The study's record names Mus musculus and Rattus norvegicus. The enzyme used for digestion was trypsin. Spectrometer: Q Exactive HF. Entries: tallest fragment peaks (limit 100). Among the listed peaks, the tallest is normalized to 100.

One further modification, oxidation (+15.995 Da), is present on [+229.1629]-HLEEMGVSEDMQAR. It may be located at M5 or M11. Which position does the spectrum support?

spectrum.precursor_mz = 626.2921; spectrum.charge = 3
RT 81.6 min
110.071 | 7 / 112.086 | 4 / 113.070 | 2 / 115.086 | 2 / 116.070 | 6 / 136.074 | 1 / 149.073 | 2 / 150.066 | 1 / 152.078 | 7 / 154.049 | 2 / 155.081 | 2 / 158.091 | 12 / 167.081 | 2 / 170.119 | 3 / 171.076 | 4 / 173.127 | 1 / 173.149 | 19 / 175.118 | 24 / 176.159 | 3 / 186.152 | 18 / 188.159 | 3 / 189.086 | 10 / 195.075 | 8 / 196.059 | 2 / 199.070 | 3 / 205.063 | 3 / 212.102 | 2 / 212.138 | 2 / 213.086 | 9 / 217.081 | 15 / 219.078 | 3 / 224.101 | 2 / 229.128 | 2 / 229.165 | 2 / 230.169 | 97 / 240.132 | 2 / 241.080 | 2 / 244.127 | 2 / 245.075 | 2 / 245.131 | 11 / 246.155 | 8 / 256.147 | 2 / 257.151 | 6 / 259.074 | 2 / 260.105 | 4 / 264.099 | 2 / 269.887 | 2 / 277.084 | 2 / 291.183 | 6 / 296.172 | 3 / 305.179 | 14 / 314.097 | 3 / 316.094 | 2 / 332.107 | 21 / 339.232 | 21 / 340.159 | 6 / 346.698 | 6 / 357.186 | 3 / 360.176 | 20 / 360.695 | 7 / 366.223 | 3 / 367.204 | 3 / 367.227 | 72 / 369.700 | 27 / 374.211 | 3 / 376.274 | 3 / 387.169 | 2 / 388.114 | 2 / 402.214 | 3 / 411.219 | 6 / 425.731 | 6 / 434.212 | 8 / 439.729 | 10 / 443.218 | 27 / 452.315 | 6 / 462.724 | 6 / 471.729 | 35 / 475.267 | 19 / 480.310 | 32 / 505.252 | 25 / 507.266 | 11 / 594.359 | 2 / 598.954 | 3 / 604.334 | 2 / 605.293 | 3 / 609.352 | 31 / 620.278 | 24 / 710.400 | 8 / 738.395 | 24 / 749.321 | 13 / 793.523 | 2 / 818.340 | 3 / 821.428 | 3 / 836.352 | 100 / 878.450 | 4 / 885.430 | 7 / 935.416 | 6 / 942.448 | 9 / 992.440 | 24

Ion evidence (b5++ at 443.218, b6++ at 471.729 and y7 at 836.352) fits M5, not M11. Modification site M5, peptide [+229.1629]-HLEEM[+15.9949]GVSEDMQAR.

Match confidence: 99%
Peak assignments: 110.07 = imm(H); 112.09 = imm(R-NH3); 158.09 = y1-NH3; 175.12 = y1; 189.09 = internal SE-CO; 199.07 = internal SE-H2O; 205.06 = internal M[+15.9949]G; 217.08 = internal SE; 229.13 = y2-NH3; 230.17 = tag ion; 244.13 = internal GVS; 245.08 = internal ED; 246.16 = y2; 259.07 = internal EM[+15.9949]-H2O; 260.11 = internal MQ; 277.08 = internal EM[+15.9949]; 296.17 = b3-H2O++; 305.18 = b3++; 314.10 = internal SED-H2O; 332.11 = internal SED; 339.23 = a1; 357.19 = y3-NH3; 360.70 = b4-H2O++; 367.23 = b1; 369.70 = b4++; 374.21 = y3; 434.21 = b5-H2O++; 443.22 = b5++; 452.32 = a2; 462.72 = b6-H2O++; 471.73 = b6++; 480.31 = b2; 505.25 = y4; 609.35 = b3; 620.28 = y5; 710.40 = a4; 738.40 = b4; 749.32 = y6; 818.34 = y7-H2O; 821.43 = b5-CH4SO; 836.35 = y7; 878.45 = b6-CH4SO; 885.43 = b5; 935.42 = y8; 942.45 = b6; 992.44 = y9